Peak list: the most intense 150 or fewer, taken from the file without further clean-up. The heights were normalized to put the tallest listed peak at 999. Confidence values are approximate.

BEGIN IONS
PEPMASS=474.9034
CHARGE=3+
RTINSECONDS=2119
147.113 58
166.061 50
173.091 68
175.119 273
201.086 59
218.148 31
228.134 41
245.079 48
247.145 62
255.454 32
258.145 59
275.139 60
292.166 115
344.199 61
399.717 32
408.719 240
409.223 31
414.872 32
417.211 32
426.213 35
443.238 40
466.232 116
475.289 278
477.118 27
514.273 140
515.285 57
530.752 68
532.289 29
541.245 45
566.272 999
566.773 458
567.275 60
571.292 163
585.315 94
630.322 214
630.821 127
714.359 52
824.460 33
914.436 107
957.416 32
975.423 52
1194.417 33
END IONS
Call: YKAEDEVQRER - 0.99
Mods: none | Cleavages seen: 7 of 10 | Source protein: Heat shock 70 kDa protein 1A (HSPA1A, P0DMV8) | Location: 525-535 | Observed mass: 1421.688 Da | Stretches of unproven order: V7-E10
Explained peaks:
175.119: y1+ +R
344.199: y5++
408.719: y6++ +E
466.232: y7++ +D
530.752: y8++ +E
566.272: y9++ +A
630.322: y10++ +K
292.166: b2+ +YK
443.238: y3-NH3+
571.292: y4-NH3+
399.717: y6-H2O++
914.436: y7-NH3+
275.139: b2-NH3+
173.091: internal AE-CO
201.086: internal AE
228.134: internal VQ
245.079: internal ED
409.223: y6++ isotope
566.773: y9++ isotope
567.275: y9++ 2nd isotope
630.821: y10++ isotope

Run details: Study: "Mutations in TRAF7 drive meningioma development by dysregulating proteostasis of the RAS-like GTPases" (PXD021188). The material is from Homo sapiens. Conditions of this sample: material: primary meningeal cells; extract: tryptic digest, total proteome. The peptides come from proteins digested with trypsin. Data were collected on Q Exactive HF.